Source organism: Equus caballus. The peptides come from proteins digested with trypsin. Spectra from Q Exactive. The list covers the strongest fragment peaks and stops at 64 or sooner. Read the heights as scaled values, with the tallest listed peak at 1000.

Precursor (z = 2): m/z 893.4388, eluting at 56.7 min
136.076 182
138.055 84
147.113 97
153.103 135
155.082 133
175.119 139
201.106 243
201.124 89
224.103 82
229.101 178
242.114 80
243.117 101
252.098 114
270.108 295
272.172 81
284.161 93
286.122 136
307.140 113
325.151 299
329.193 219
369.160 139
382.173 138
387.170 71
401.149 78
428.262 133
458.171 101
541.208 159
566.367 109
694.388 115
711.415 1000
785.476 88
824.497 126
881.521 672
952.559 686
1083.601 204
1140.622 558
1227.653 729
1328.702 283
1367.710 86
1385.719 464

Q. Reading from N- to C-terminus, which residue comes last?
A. Arginine (R).

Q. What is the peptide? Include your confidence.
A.
  N[Deamidated]GPMGTSGMAGLP[Oxidation]GLVGPR	0.99

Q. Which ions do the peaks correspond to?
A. int(GP) at 155.082, y1 at 175.119, int(PM-CO) at 201.106, int(PM) at 229.101, a3 at 242.114, b3-H2O at 252.098, b3 at 270.108, y2 at 272.172, int(GLP[Oxidation]) at 284.161, int(GPM) at 286.122, y3 at 329.193, int(PMGT) at 387.170, b4 at 401.149, y4 at 428.262, b5 at 458.171, b6-H2O at 541.208, y7-NH3 at 694.388, y7 at 711.415, y8 at 824.497, y9 at 881.521, y10 at 952.559, y11 at 1083.601, y12 at 1140.622, y13 at 1227.653, y14 at 1328.702, y15-H2O at 1367.710, y15 at 1385.719

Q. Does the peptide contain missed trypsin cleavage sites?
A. None.

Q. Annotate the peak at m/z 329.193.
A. m/z 329.193 is identified as y3, representing the last 3 residues (GPR), charge 1+.

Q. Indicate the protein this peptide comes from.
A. Adiponectin B (ADIB, A0A3B0ITF5), residues 105 to 123 (not unique: other genes encoding it, 1).